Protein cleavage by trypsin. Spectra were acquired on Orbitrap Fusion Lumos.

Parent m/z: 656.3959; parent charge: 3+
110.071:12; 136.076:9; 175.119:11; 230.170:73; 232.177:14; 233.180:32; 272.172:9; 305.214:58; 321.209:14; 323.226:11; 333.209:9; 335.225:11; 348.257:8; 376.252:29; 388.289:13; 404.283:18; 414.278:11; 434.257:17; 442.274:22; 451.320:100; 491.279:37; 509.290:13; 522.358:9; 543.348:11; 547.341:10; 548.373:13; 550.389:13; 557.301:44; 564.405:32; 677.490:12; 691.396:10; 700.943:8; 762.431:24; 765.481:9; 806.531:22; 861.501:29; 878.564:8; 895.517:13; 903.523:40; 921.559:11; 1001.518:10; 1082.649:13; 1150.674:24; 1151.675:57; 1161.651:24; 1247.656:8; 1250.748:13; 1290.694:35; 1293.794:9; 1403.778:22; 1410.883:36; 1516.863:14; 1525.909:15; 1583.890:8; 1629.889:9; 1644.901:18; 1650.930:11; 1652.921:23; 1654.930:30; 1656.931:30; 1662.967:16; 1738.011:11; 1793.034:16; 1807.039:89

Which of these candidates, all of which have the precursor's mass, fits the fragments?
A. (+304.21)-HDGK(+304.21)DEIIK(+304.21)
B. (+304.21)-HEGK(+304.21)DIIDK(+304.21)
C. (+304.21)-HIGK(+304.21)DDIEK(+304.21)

A fits best. The matched b and y ions number 13 for A, 4 for B and 4 for C.

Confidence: high, 99%
Peak identities: {"imm H": 110.07, "whole tag": 305.21, "a1": 414.28, "b1": 442.27, "y1": 451.32, "b2": 557.30, "y2": 564.41, "y3": 677.49, "y4": 806.53, "y5": 921.56, "b5": 1161.65, "b6": 1290.69, "b7": 1403.78, "y7": 1410.88, "b8": 1516.86, "y8": 1525.91}